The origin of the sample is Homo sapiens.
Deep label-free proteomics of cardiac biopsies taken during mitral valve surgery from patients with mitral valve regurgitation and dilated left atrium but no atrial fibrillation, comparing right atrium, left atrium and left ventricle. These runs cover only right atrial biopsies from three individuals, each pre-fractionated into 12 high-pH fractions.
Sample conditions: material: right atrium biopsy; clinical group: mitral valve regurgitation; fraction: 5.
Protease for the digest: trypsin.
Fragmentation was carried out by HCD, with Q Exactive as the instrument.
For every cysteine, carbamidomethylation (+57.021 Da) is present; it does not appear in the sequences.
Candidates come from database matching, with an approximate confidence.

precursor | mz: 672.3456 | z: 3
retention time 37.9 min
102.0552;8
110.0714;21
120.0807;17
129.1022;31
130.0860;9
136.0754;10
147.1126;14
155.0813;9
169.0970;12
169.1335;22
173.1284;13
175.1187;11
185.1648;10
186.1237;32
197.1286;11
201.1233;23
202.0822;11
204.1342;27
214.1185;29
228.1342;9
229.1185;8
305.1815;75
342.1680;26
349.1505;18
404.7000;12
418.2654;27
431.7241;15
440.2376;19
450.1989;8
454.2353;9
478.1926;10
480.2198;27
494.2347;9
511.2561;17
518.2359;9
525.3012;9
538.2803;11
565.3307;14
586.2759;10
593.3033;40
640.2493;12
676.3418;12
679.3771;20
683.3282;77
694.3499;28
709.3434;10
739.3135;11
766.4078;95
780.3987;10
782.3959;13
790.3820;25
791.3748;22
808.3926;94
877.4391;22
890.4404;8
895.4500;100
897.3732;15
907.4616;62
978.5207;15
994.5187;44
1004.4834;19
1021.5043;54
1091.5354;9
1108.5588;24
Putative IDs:
#1 VNEHITNVNVESNFITGK (very strong, 99%)
Modified residues: none
Share of listed intensity explained: 76%
Backbone bonds with an ion: 15 of 17
Protein match: Leiomodin-2 (LMOD2, Q6P5Q4)
Location: 266-283
Observed mass: 2014.015 Da
Ions assigned:
102.0552 → imm(E)
110.0714 → imm(H)
120.0807 → imm(F)
129.1022 → y1-H2O
130.0860 → y1-NH3
147.1126 → y1
186.1237 → a2
201.1233 → y4-NH3²⁺
202.0822 → int(SN)
204.1342 → y2
214.1185 → b2
229.1185 → int(VE)
305.1815 → y3
349.1505 → int(SNF)
404.7000 → b7²⁺
418.2654 → y4
454.2353 → b8²⁺
478.1926 → int(ESNF)
480.2198 → b4
494.2347 → int(NEHI)
511.2561 → b9²⁺
565.3307 → y5
593.3033 → b5
676.3418 → b6-H2O
679.3771 → y6
694.3499 → b6
766.4078 → y7
780.3987 → a7
790.3820 → b7-H2O
791.3748 → b7-NH3
808.3926 → b7
877.4391 → y8-H2O
890.4404 → b8-NH3
895.4500 → y8
907.4616 → b8
994.5187 → y9
1004.4834 → b9-NH3
1021.5043 → b9
1091.5354 → y10-NH3
1108.5588 → y10